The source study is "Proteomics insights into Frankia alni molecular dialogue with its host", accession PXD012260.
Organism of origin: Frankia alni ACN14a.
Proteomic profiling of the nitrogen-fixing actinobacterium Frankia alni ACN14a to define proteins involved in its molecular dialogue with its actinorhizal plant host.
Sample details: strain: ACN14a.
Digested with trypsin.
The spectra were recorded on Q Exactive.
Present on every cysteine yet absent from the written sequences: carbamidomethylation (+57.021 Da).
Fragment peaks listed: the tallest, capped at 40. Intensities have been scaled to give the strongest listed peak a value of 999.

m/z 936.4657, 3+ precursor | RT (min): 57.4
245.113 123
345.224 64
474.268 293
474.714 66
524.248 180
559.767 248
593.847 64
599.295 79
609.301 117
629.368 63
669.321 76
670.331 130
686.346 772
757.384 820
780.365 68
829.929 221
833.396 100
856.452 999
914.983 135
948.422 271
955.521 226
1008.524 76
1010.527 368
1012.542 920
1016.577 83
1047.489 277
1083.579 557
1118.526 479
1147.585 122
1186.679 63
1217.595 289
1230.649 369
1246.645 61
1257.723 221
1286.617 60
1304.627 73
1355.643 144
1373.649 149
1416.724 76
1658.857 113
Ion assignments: y3 (345.224), y4 (474.268), y6 (686.346), y7 (757.384), y8 (856.452), y9 (955.521), y10 (1012.542), y11 (1083.579), y12 (1230.649), y13 (1416.724), b6 (599.295), b7 (670.331), b8 (833.396), b9 (948.422), b9++ (474.714), b10 (1047.489), b10++ (524.248), b11 (1118.526), b11++ (559.767), b12 (1217.595), b12++ (609.301), b13 (1304.627), y6-NH3 (669.321), b13-H2O (1286.617), b14-H2O (1373.649), b15-H2O++ (780.365)
Peptide: AFAHTAAYDVAVSSWFAGVVAPDEVAR - very high
Precursor mass error: +1.3 ppm | Backbone bonds with an ion: 18 of 26 | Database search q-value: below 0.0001 | From protein: Bifunctional purine biosynthesis protein PurH (purH, Q0RRJ4) | Position in protein: 202-228 | Residues the ladder does not order: A1-A6, P22-D23, V25-R27